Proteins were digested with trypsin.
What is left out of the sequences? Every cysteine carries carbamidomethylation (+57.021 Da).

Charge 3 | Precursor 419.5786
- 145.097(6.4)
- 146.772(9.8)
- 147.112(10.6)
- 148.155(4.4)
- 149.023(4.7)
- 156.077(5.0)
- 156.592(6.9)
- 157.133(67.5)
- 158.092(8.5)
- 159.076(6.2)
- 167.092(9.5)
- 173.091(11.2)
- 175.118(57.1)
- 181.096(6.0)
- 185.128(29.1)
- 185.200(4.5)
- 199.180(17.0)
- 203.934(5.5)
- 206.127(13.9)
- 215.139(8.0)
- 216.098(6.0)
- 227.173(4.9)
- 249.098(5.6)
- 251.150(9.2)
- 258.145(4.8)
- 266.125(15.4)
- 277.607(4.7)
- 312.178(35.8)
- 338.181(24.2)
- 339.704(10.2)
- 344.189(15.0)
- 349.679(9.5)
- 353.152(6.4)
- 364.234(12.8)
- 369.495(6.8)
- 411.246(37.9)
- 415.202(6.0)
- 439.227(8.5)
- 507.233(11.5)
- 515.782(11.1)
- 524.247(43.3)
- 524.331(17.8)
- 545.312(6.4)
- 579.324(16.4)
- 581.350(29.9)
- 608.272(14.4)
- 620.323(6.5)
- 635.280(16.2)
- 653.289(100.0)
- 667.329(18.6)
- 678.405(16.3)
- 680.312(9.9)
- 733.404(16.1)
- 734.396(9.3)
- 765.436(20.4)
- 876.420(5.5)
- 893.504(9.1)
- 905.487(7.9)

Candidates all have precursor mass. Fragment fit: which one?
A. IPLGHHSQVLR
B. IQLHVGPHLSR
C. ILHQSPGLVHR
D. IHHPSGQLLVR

Answer: C
The b and y ions that match come to 1 for A, 2 for B, 16 for C and 2 for D.

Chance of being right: 99%
Assignments: 156.59 = y_2++; 158.09 = y_1-NH3; 175.12 = y_1; 199.18 = a_2; 206.13 = y_3++; 227.17 = b_2; 312.18 = y_2; 339.70 = y_6++; 344.19 = y_9+++; 364.23 = b_3; 411.25 = y_3; 515.78 = y_9++; 524.33 = y_4; 579.32 = b_5; 581.35 = y_5; 678.41 = y_6; 733.40 = b_7; 765.44 = y_7; 893.50 = y_8